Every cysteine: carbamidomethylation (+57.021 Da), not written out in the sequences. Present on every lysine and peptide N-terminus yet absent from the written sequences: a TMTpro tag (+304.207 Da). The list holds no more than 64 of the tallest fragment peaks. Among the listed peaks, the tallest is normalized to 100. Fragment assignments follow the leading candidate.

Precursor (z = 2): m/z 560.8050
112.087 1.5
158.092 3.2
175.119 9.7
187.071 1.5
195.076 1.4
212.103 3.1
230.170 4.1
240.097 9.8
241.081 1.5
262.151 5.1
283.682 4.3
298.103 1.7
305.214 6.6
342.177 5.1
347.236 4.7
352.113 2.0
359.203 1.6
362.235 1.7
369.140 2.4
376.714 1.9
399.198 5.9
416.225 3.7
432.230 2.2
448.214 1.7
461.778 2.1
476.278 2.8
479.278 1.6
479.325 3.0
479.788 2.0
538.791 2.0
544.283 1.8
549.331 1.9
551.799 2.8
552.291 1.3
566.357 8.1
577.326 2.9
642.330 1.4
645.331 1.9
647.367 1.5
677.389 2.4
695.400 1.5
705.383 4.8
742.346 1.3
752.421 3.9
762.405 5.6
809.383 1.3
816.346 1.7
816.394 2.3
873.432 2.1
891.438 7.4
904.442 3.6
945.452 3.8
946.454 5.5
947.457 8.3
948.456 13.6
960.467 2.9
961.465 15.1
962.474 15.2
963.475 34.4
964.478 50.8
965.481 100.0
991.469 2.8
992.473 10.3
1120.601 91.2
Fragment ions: 112.09: R-NH3 immonium, 158.09: y(1)-NH3, 175.12: y(1), 262.15: y(2), 305.21: whole tag, 342.18: y(3)-NH3, 359.20: y(3), 362.24: b(1), 399.20: y(4)-NH3, 416.23: y(4), 476.28: b(2), 544.28: y(5), 549.33: a(3), 551.80: precursor-H2O 2+, 552.29: precursor-NH3 2+, 577.33: b(3), 645.33: y(6), 677.39: a(4), 705.38: b(4), 742.35: y(7)-NH3, 762.41: b(5), 1120.60: precursor
Peptide candidates:
1) GNTQGPSR (90%)
PTMs: only the fixed ones; Monoisotopic mass: 1119.5957 Da; Mass error: -0.2 ppm; Cleavages seen: 7 of 7; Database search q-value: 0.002; Protein match: Rab3 GTPase-activating protein non-catalytic subunit (Rab3gap2, Q8BMG7); Location: 451-458; Taxon: Mus musculus; Measured neutral mass: 1119.595 Da; Order taken from the database: none

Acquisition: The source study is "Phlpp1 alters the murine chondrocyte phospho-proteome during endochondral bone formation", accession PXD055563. The sample comes from Mus musculus. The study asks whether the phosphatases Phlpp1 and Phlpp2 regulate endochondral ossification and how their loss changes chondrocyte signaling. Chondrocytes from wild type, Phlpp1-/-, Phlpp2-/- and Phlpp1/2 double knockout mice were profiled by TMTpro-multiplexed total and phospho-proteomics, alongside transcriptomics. Sample details: material: chondrocytes; extract: total protein (unenriched); fraction: 05. The peptides come from proteins digested with trypsin. Mass spectrometer used: Orbitrap Fusion Lumos.